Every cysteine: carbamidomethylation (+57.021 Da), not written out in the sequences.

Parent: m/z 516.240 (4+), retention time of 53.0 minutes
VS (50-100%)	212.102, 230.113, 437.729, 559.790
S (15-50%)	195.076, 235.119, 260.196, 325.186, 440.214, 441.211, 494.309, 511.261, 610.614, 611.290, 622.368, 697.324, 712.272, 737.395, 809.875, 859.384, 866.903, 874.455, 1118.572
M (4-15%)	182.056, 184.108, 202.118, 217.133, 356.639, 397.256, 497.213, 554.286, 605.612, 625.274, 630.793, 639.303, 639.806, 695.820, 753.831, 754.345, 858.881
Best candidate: TQPNLDN(deam)CPFHDQPHLK
ID confidence: 0.65
Could also be: TQPNLDNCPFHDQPHLK picked at isotope +1 - 0.15; TQPN(deam)LDNCPFHDQPHLK - 0.15
Source protein: Cystatin-C (CST3, P01034)
Observed mass: 2060.931 Da
Ion assignments for the first candidate: {"y9^2+": 559.790, "b2": 230.113, "b2-18": 212.102, "y7^2+": 437.729, "y7": 874.455, "int. PNLD": 440.214, "y4": 494.309, "y6": 737.395, "y9": 1118.572, "y14-18^2+": 859.384, "int. PNL": 325.186, "y8^2+": 511.261, "y2": 260.196, "y5": 622.368, "int. PH": 235.119, "b4": 441.211, "y11^2+": 697.324, "b5": 554.286, "y10^2+": 639.806, "int. PFHD": 497.213, "a2": 202.118, "int. PFHDQ": 625.274, "y10-18^2+": 630.793, "y3": 397.256}

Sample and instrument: Species: Homo sapiens. Conditions of this sample: material: cerebrospinal fluid microvesicles. The protein sample was treated with trypsin for digestion. Spectra were acquired by HCD fragmentation.